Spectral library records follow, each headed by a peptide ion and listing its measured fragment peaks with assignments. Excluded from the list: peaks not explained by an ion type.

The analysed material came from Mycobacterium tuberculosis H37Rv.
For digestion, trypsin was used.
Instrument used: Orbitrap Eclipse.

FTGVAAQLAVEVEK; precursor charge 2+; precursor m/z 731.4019
120.081|84.5 "immonium F"
129.102|100.0 "y1-H2O"
130.086|21.8 "y1-NH3"
147.113|36.7 "y1"
221.129|54.1 "a2"
228.135|11.9 "int. GVA"
231.113|42.2 "b2-H2O"
249.124|36.6 "b2"
258.146|42.5 "y2-H2O"
271.140|17.0 "int. AAQ"
276.156|20.1 "y2"
288.135|68.1 "b3-H2O"
300.158|19.9 "int. AVE"
306.145|16.5 "b3"
313.187|13.1 "int. AQL"
375.225|20.7 "y3"
384.226|14.8 "int. AAQL"
486.256|13.5 "y4-H2O"
504.270|39.3 "y4"
603.338|34.1 "y5"
674.371|38.2 "y6"
722.398|13.5 "precursor-H2O^2"
787.456|40.6 "y7"
898.494|24.2 "y8-NH3"
915.520|18.2 "y8"
986.546|35.7 "y9"
1057.586|62.3 "y10"
1213.682|12.3 "y12"
1214.685|18.3 "y12 M+1"
Match confidence: 99%

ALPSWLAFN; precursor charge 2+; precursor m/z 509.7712
120.081|86.9 "immonium F"
133.061|100.0 "y1"
157.134|71.3 "a2"
159.092|27.3 "immonium W"
185.129|25.4 "b2"
263.104|33.9 "y2-NH3"
280.130|48.4 "y2"
282.180|7.0 "b3"
353.163|34.4 "int. PSW-H2O"
369.215|15.0 "b4"
371.172|41.2 "int. PSW"
484.259|32.8 "int. LPSW"
527.303|18.6 "a5"
537.287|36.3 "b5-H2O"
555.297|46.3 "b5"
702.368|12.6 "int. PSWLAF"
Match confidence: 99%

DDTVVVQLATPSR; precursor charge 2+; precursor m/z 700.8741
157.133|4.8 "int. LA-CO"
173.128|11.1 "int. TV-CO"
175.118|35.5 "y1"
183.112|4.1 "int. TV-H2O"
185.092|7.1 "int. PS"
185.128|6.5 "int. LA"
201.122|11.6 "int. TV"
228.134|10.3 "int. VQ"
231.060|13.6 "b2"
286.137|7.5 "int. TPS"
314.097|50.7 "b3-H2O"
332.108|48.2 "b3"
359.202|38.3 "y3"
413.166|46.2 "b4-H2O"
431.176|35.4 "b4"
460.251|54.7 "y4"
512.231|12.3 "b5-H2O"
530.245|25.4 "b5"
531.287|35.6 "y5"
629.318|7.9 "b6"
644.369|33.5 "y6"
755.400|12.2 "y7-NH3"
772.427|70.4 "y7"
871.494|100.0 "y8"
970.560|90.2 "y9"
1069.638|10.7 "y10"
Match confidence: 99%

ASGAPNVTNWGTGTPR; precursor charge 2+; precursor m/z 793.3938
159.077|10.9 "b2"
175.119|48.7 "y1"
198.087|47.5 "b3-H2O"
216.099|15.0 "b3"
259.139|13.1 "a4"
272.170|20.6 "y2"
287.134|14.1 "b4"
311.174|21.3 "int. PNV"
588.306|25.4 "y6"
641.814|24.2 "y12-NH3^2"
650.328|60.8 "y12^2"
774.398|25.0 "y7"
888.431|30.9 "y8"
989.479|100.0 "y9"
1088.538|18.2 "y10"
1299.648|67.0 "y12"
Match confidence: 99%